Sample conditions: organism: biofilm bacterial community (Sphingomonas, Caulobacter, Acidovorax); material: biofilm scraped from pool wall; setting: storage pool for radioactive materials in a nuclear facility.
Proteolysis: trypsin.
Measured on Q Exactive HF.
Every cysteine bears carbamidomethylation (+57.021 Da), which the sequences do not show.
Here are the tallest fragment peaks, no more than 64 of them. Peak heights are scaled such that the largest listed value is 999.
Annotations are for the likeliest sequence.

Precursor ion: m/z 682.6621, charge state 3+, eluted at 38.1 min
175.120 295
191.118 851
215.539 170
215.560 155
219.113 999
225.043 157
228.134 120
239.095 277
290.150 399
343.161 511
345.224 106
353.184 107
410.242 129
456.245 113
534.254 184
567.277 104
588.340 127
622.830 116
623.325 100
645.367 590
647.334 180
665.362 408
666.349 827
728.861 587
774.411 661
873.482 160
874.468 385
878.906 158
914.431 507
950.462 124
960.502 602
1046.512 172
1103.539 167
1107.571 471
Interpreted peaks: 175.120 y1+ +R; 345.224 y3+ +AV; 588.340 y6+ +SGV; 645.367 y7+ +G; 774.411 y8+ +E; 873.482 y9+ +V; 960.502 y10+ +S; 1107.571 y11+ +F; 622.830 y12++ +H; 728.861 y14++ +PD; 878.906 y17++ +AND; 914.431 y18++ +A; 219.113 b2+ +FA; 290.150 b3+ +A; 191.118 a2+; 228.134 internal GVA
Best match: FAAANDPDHFSVEGSGVAVR [near certain]
PTMs: none
Elemental formula: C89H132N26O30
Explained intensity: 61%
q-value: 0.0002
Precursor neutral mass: 2044.964 Da